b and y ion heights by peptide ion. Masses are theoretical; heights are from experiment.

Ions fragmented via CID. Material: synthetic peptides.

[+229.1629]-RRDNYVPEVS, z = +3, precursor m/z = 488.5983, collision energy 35
<peaks>
	205.118, 20 "y2"
	431.214, 50 "y4"
	467.756, 20 "b5(2+)"
	517.291, 160 "b6(2+)"
	565.817, 10 "b7(2+)"
	630.338, 789 "b8(2+)"
	679.873, 999 "b9(2+)"
</peaks>

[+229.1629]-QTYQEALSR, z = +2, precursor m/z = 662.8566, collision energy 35
<peaks>
	262.151, 50 "y2"
	358.229, 490 "b1"
	375.235, 100 "y3"
	446.272, 909 "y4"
	459.276, 250 "b2"
	575.315, 150 "y5"
	622.340, 340 "b3"
	703.373, 150 "y6"
	750.398, 380 "b4"
	866.437, 340 "y7"
	879.441, 999 "b5"
	950.478, 729 "b6"
	967.484, 839 "y8"
	1063.562, 430 "b7"
	1150.594, 300 "b8"
</peaks>

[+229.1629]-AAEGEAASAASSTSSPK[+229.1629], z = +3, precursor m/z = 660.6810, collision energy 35
<peaks>
	324.200, 31 "y4(2+)"
	376.276, 46 "y1"
	473.328, 999 "y2"
	558.308, 15 "b4"
	560.361, 277 "y3"
	611.827, 108 "y11(2+)"
	647.393, 138 "y4"
	687.351, 31 "b5"
	740.378, 15 "y14(2+)"
	748.440, 61 "y5"
	758.388, 15 "b6"
	829.425, 61 "b7"
	835.472, 31 "y6"
	916.457, 31 "b8"
	922.504, 15 "y7"
	987.494, 31 "b9"
	1058.532, 46 "b10"
	1145.564, 15 "b11"
</peaks>

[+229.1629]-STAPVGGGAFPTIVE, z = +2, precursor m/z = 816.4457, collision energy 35
<peaks>
	247.129, 15 "y2"
	360.213, 15 "y3"
	489.287, 103 "b3"
	558.313, 529 "y5"
	586.340, 29 "b4"
	685.408, 206 "b5"
	705.382, 176 "y6"
	742.430, 691 "b6"
	776.419, 44 "y7"
	799.451, 73 "b7"
	833.440, 15 "y8"
	856.473, 15 "b8"
	890.462, 15 "y9"
	927.510, 235 "b9"
	947.483, 88 "y10"
	1074.578, 999 "b10"
	1143.604, 103 "y12"
	1272.679, 44 "b12"
	1385.763, 88 "b13"
</peaks>

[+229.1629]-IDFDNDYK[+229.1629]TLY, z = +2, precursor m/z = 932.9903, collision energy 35
<peaks>
	343.254, 100 "b1"
	458.281, 569 "b2"
	605.350, 80 "b3"
	720.377, 829 "b4"
	735.387, 609 "b8(2+)"
	753.471, 130 "y4"
	785.911, 609 "b9(2+)"
	834.419, 90 "b5"
	842.453, 759 "b10(2+)"
	916.534, 759 "y5"
	949.446, 999 "b6"
	1031.561, 70 "y6"
	1112.510, 90 "b7"
	1145.604, 689 "y7"
	1260.631, 110 "y8"
	1407.699, 470 "y9"
	1469.768, 10 "b8"
	1522.726, 240 "y10"
</peaks>

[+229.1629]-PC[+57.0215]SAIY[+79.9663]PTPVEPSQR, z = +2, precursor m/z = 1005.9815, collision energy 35
<peaks>
	303.178, 30 "y2"
	457.241, 20 "y8(2+)"
	487.262, 999 "y4"
	505.767, 60 "y9(2+)"
	574.286, 210 "b3"
	616.305, 190 "y5"
	627.282, 50 "y10(2+)"
	645.323, 440 "b4"
	683.824, 30 "y11(2+)"
	715.373, 20 "y6"
	719.342, 30 "y12(2+)"
	758.407, 470 "b5"
	812.426, 440 "y7"
	842.874, 20 "y14(2+)"
	913.474, 70 "y8"
	1010.527, 80 "y9"
	1098.489, 30 "b7"
	1199.537, 60 "b8"
	1253.556, 270 "y10"
	1296.590, 10 "b9"
	1366.640, 100 "y11"
	1395.658, 240 "b10"
	1437.677, 60 "y12"
	1524.709, 509 "y13"
	1684.740, 20 "y14"
	1836.844, 70 "b14"
</peaks>

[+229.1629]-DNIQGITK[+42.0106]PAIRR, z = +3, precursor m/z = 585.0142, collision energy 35
<peaks>
	175.119, 100 "y1"
	222.656, 10 "y3(2+)"
	306.701, 280 "y5(2+)"
	331.220, 20 "y2"
	345.197, 140 "b1"
	391.753, 120 "y6(2+)"
	442.277, 230 "y7(2+)"
	444.304, 30 "y3"
	459.240, 270 "b2"
	498.819, 100 "y8(2+)"
	515.341, 50 "y4"
	527.330, 140 "y9(2+)"
	571.324, 290 "b8(2+)"
	572.324, 280 "b3"
	591.359, 20 "y10(2+)"
	612.394, 609 "y5"
	619.851, 20 "b9(2+)"
	647.901, 120 "y11(2+)"
	655.369, 10 "b10(2+)"
	700.383, 300 "b4"
	704.923, 370 "y12(2+)"
	757.404, 579 "b5"
	782.500, 110 "y6"
	789.962, 999 "b12(2+)"
	870.488, 270 "b6"
	883.547, 130 "y7"
	971.536, 240 "b7"
	1053.653, 20 "y9"
	1141.641, 70 "b8"
	1309.731, 10 "b10"
	1422.815, 20 "b11"
</peaks>